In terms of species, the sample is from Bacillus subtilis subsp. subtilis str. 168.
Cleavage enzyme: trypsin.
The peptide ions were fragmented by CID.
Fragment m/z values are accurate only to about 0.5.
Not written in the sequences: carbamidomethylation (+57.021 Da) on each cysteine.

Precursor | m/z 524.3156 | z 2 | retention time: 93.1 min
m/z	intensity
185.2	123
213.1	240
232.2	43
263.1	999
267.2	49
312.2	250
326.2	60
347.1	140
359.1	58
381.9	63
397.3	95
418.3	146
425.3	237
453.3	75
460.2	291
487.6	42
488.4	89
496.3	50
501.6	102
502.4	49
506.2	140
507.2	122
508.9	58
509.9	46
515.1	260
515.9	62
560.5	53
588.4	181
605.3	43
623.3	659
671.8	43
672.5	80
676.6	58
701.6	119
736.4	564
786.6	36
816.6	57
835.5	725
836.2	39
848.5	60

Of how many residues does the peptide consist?
Residue count: 9.

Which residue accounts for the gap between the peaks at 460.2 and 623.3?
The match is tyrosine (Y): gap 163.1, residue mass 163.1.

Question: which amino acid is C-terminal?
R (arginine).

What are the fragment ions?
a2: 185.2
b2: 213.1
y2: 232.2
b3: 312.2
y3: 347.1
a4: 397.3
y7++: 418.3
b4: 425.3
y4: 460.2
parent-H2O++: 515.1
b5: 588.4
y5-H2O: 605.3
y5: 623.3
b6: 701.6
y6: 736.4
b7: 816.6
y7: 835.5

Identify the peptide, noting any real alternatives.
VLVLYLDGR [99%]

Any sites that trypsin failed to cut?
No site was missed.

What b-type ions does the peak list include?
b2, b3, b4, b5, b6 and b7.

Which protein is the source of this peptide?
RNA polymerase sigma-H factor (sigH, P17869), residues 172 to 180.